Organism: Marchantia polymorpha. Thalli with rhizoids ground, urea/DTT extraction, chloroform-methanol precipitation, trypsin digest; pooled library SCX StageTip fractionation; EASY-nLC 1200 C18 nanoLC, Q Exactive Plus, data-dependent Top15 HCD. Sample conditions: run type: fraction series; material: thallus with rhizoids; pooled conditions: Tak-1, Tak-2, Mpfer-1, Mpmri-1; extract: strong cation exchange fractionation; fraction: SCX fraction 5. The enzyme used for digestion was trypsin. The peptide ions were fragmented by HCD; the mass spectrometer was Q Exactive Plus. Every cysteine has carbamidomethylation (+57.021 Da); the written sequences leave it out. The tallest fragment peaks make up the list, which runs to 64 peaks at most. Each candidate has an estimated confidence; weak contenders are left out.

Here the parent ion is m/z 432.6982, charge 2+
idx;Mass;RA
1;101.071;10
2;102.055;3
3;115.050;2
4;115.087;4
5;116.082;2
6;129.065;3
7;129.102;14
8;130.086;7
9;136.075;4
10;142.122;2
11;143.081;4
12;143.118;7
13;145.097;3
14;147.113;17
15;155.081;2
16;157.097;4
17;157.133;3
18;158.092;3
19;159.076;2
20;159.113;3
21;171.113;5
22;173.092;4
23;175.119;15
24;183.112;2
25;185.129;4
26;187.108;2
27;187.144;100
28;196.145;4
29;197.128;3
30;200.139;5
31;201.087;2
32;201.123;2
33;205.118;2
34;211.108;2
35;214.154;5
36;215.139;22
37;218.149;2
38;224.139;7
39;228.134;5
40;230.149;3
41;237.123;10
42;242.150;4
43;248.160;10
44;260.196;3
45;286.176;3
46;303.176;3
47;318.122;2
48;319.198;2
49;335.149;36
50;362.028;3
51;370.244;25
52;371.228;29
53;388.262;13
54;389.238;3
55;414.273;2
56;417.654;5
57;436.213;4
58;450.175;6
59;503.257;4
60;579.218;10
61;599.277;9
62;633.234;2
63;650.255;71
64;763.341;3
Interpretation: TLAEDCR [99%]
Chemical formula: C33H57N11O14S | Monoisotopic mass: 863.3807 Da | Backbone bonds with an ion: 6 of 6 | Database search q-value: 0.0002 | Measured neutral mass: 863.382 Da | Stretches of unproven order: none
Marked peaks:
m/z 175.119: y1
m/z 335.149: y2
m/z 450.175: y3
m/z 579.218: y4
m/z 650.255: y5
m/z 763.341: y6
m/z 215.139: b2
m/z 286.176: b3
m/z 158.092: y1-NH3
m/z 318.122: y2-NH3
m/z 633.234: y5-NH3
m/z 197.128: b2-H2O
m/z 187.144: a2
m/z 157.133: internal LA-CO
m/z 173.092: internal AE-CO
m/z 185.129: internal LA
m/z 201.087: internal AE
m/z 102.055: imm(E)